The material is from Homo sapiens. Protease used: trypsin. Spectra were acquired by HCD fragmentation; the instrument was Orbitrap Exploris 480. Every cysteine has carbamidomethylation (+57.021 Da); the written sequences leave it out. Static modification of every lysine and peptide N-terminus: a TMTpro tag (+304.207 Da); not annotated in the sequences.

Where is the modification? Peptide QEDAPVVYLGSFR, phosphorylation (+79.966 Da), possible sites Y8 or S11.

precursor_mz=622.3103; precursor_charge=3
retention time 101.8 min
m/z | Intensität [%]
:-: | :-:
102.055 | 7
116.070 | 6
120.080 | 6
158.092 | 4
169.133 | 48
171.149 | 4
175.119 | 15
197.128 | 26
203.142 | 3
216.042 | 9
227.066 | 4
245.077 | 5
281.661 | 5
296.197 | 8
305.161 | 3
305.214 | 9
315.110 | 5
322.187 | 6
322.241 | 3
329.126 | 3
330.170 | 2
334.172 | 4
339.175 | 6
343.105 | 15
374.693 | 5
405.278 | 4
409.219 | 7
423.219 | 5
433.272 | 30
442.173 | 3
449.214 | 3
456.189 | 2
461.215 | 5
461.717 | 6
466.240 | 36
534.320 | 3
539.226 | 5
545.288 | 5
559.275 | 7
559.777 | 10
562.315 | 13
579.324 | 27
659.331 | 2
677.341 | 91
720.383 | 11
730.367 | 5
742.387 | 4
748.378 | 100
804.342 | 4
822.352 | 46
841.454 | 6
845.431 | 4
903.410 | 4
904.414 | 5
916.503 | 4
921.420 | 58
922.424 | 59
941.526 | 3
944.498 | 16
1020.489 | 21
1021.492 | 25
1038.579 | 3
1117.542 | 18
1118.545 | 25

y(3) at 409.219, y(4) at 466.240 and y(5) at 579.324 can be explained by Y8 but not by S11. The site is Y8, and the peptide is written QEDAPVVY[+79.9663]LGSFR.

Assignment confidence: near certain, 99%
Peak labels: 102.055 = Imm-E, 120.080 = Imm-F, 158.092 = y(1)-NH3, 169.133 = PV-CO internal, 175.119 = y(1), 197.128 = PV internal, 216.042 = Imm-Y(ph), 227.066 = ED-H2O internal, 245.077 = ED internal, 296.197 = PVV internal, 305.161 = y(2)-NH3, 305.214 = whole tag, 315.110 = VY[+79.9663]-CO internal, 322.187 = y(2), 343.105 = VY[+79.9663] internal, 405.278 = a(1), 409.219 = y(3), 433.272 = b(1), 442.173 = VVY[+79.9663] internal, 449.214 = y(4)-NH3, 456.189 = VY[+79.9663]L internal, 461.215 = y(7) 2+, 466.240 = y(4), 534.320 = a(2), 539.226 = PVVY[+79.9663] internal, 545.288 = b(2)-NH3, 559.275 = y(9) 2+, 559.777 = y(9) 2+ isotope, 562.315 = b(2), 579.324 = y(5), 659.331 = b(3)-H2O, 677.341 = b(3), 720.383 = a(4), 730.367 = b(4)-H2O, 748.378 = b(4), 804.342 = y(6)-H2O, 822.352 = y(6), 845.431 = b(5), 903.410 = y(7)-H2O, 916.503 = a(6), 921.420 = y(7), 922.424 = y(7) isotope, 944.498 = b(6), 1020.489 = y(8), 1021.492 = y(8) isotope, 1117.542 = y(9), 1118.545 = y(9) isotope